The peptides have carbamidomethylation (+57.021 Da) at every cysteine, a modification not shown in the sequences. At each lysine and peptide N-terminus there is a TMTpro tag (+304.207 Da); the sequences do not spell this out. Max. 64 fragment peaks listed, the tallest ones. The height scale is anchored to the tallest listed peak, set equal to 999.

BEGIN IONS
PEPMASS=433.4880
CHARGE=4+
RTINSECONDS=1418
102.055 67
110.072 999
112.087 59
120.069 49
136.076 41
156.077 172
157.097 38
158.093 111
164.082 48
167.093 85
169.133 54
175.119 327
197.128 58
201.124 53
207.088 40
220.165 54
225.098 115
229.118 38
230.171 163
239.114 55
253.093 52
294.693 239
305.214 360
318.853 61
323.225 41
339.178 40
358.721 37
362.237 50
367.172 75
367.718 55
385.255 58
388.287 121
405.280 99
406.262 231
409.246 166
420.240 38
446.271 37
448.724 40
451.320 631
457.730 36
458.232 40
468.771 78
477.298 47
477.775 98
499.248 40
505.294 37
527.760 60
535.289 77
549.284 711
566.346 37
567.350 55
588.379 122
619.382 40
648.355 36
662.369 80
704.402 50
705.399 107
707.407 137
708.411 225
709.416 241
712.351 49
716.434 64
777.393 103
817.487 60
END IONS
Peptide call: EDLN[+0.9840]HTGAHK (0.99)
Mods: deamidation on N4 | Monoisotopic mass: 1729.9244 Da | Matched intensity: 62% | Backbone bonds with an ion: 7 of 9 | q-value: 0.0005 | Measured neutral mass: 1729.923 Da | Order not fixed by the main ion series: E1-D2, G7-A8
Fragment ions: {"102.055": "imm(E)", "110.072": "imm(H)", "201.124": "DL-CO internal", "225.098": "N[+0.9840]H-CO internal", "229.118": "DL internal", "239.114": "HT internal", "253.093": "N[+0.9840]H internal", "294.693": "y2++", "305.214": "whole tag", "318.853": "y6+++", "358.721": "y4++", "367.172": "HTGA internal", "406.262": "a1", "409.246": "y5++", "448.724": "b5-H2O++", "451.320": "y1", "457.730": "b5++", "458.232": "b5++ iso1", "468.771": "y6-H2O++", "477.775": "y6++", "499.248": "b6-H2O++", "527.760": "b7-H2O++", "535.289": "y7++", "549.284": "b2", "588.379": "y2", "662.369": "b3", "716.434": "y4", "777.393": "b4", "817.487": "y5"}

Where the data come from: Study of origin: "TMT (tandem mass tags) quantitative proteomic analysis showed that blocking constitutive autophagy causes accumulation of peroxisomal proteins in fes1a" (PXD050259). organism=Arabidopsis thaliana. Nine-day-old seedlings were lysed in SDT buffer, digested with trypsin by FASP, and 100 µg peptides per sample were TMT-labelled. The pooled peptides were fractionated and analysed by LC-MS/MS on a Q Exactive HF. Conditions of this sample: material: seedlings; medium: MS solid medium. Protease for the digest: trypsin. Fragmentation by HCD; spectra measured on Q Exactive HF.